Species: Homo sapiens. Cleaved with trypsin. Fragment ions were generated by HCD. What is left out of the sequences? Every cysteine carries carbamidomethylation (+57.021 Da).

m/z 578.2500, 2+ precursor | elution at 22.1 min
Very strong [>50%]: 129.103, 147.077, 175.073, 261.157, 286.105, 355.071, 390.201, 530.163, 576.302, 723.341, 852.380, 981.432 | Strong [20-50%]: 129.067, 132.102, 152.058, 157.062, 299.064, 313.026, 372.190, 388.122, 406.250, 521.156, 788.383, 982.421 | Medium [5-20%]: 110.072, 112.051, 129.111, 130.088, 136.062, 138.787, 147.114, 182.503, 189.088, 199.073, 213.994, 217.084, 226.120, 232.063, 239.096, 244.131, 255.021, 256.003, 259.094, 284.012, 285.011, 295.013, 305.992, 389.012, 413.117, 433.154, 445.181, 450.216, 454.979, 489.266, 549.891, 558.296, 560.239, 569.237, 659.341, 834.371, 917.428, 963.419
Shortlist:
  SSEEM(+15.99)SVENK - 0.99
Chemical formula: C44H74N12O22S
Calculated mass: 1154.4761 Da
Error: +8.1 ppm
Explained intensity: 60%
Cleavages seen: 8 of 9
Organism: Homo sapiens
Observed mass: 1154.485 Da
Peak labels:
| m/z | ion |
|---|---|
| 147.114 | y1 |
| 261.157 | y2 |
| 390.201 | y3 |
| 489.266 | y4 |
| 576.302 | y5 |
| 723.341 | y6 |
| 852.380 | y7 |
| 981.432 | y8 |
| 175.073 | b2 |
| 433.154 | b4 |
| 129.103 | y1-H2O |
| 130.088 | y1-NH3 |
| 244.131 | y2-NH3 |
| 372.190 | y3-H2O |
| 558.296 | y5-H2O |
| 659.341 | y6-CH4SO |
| 788.383 | y7-CH4SO |
| 834.371 | y7-H2O |
| 917.428 | y8-CH4SO |
| 963.419 | y8-H2O |
| 157.062 | b2-H2O |
| 286.105 | b3-H2O |
| 147.077 | a2 |
| 569.237 | precursor-H2O^2+ |
| 189.088 | int. SE-CO |
| 199.073 | int. SE-H2O |
| 217.084 | int. SE |
| 259.094 | int. EE |